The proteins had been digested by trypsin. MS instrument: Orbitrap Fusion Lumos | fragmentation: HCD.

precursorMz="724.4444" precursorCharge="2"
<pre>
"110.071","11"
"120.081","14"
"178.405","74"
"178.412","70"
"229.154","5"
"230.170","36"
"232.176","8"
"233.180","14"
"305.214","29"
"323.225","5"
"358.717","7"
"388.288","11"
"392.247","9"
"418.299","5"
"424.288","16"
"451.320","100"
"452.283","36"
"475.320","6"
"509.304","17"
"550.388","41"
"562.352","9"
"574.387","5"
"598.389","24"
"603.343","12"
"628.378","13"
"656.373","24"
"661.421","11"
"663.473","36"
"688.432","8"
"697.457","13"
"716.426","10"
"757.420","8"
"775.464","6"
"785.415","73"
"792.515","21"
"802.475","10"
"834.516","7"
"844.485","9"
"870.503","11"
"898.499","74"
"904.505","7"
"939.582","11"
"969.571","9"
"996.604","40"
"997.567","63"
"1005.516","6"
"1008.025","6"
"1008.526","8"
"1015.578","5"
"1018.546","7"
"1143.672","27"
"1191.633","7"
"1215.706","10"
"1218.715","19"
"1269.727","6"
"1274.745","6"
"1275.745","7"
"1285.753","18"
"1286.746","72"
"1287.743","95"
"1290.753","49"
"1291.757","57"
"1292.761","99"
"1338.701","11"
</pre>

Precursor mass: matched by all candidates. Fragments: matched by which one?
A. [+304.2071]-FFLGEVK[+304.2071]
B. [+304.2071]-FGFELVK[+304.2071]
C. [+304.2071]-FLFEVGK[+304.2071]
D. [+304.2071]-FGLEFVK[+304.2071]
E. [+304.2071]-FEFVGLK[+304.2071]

Option: B; peptide: [+304.2071]-FGFELVK[+304.2071].

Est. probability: 99%
Assigned peaks: y1+ = 451.32, y2+ = 550.39, y3+ = 663.47, y4+ = 792.52, y5+ = 939.58, y6+ = 996.60, b1+ = 452.28, b2+ = 509.30, b3+ = 656.37, b4+ = 785.42, b5+ = 898.50, b6+ = 997.57, a1+ = 424.29, a3+ = 628.38, a4+ = 757.42, a5+ = 870.50, a6+ = 969.57, immonium F = 120.08, intact tag = 305.21
Further peaks fit a co-eluting peptide: [+304.2071]-SPNIQFEAFHVFK[+304.2071]/3 at m/z 724.74, with y2+ = 598.39, b3+ = 603.34, y3+ = 697.46, b4+ = 716.43, y4+ = 834.52, b5+ = 844.49, b8+ = 1191.63, b9+ = 1338.70